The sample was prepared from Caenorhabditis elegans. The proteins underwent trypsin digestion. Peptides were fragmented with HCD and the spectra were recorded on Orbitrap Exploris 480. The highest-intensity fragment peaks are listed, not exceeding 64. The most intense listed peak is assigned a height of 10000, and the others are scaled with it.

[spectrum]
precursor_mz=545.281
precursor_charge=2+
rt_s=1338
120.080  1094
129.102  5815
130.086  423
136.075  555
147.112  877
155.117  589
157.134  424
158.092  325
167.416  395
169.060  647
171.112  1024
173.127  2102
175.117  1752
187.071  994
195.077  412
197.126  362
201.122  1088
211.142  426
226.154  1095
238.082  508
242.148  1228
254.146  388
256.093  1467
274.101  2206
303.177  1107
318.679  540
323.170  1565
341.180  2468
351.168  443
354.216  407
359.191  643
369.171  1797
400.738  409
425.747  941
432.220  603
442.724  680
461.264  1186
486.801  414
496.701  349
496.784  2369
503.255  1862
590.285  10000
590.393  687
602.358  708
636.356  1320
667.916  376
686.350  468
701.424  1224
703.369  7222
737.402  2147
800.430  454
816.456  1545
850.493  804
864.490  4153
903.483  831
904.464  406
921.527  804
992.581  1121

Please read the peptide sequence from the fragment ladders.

With a charge of 2+, the precursor at m/z 545.281 amounts to 1088.547 Da as a neutral molecule.

In the y series, reading runs from the C-terminus and begins at water plus a proton (19.018):
y1 175.117: +156.099 = R
y2 303.177: +128.060 = Q
y3 432.220: +129.043 = E
y4 503.255: +71.035 = A
y5 590.285: +87.030 = S
y6 703.369: +113.084 = L/I
y7 816.456: +113.087 = L/I
y8 903.483: +87.027 = S
What remains between the final y ion and the whole peptide (MH+)? 186.07 = a gap, perhaps W, or A + D, or E + G

b-ion series, N-terminus onward, starting at 1.007 (a proton):
b ion 187.071: +186.064 = a gap, perhaps W, or A + D, or E + G
b ion 274.101: +87.030 = S

Reading, N- to C-terminus: <gap 186.064>SLLSAEQR (unresolved stretches are given as masses). Any L could be I.

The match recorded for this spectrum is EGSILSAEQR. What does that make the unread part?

EG accounts for the 186.064 gap (calc. 186.064).
Whole peptide: calculated 1088.546 Da, measured 1088.547.

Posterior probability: 99%
Fragment matches:
m/z 590.285: y5
m/z 703.369: y6
m/z 274.101: b3
m/z 173.127: internal SI-CO
m/z 503.255: y4
m/z 369.171: b4-H2O
m/z 175.117: y1
m/z 816.456: y7
m/z 256.093: b3-H2O
m/z 303.177: y2
m/z 201.122: internal SI
m/z 187.071: b2
m/z 903.483: y8
m/z 169.060: b2-H2O
m/z 432.220: y3
m/z 686.350: y6-NH3
m/z 158.092: y1-NH3